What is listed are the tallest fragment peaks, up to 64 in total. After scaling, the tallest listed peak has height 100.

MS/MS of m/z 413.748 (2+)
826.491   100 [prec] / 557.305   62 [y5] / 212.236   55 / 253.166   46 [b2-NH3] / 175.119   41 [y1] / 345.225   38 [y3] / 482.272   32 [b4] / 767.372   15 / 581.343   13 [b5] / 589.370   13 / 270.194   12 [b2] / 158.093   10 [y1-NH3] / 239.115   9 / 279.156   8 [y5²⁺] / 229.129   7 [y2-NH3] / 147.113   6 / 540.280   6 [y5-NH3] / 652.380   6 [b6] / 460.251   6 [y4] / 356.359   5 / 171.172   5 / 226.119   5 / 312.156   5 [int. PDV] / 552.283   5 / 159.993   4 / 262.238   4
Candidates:
  LRPDVAR, 99%
Chemical formula: C35H63N13O10; Theoretical neutral mass: 825.4821 Da; Explained intensity: 76%; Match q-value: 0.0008; Source protein: Nuclear receptor corepressor 1 (NCOR1, O75376); Species: Homo sapiens; Cleavage: one end was not made by the enzyme

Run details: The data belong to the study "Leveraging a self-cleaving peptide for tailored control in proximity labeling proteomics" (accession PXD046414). Sample: Homo sapiens. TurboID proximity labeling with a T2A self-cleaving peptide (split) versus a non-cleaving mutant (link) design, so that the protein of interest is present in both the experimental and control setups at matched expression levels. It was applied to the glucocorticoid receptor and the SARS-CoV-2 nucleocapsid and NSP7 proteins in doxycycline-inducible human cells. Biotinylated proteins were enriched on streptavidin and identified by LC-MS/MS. Sample details: material: cells; extract: streptavidin pull-down of biotinylated proteins. Proteins were subjected to digestion with trypsin. Source instrument: Q Exactive HF. Where isotope peaks gave a fragment's charge, it was converted to its singly charged m/z.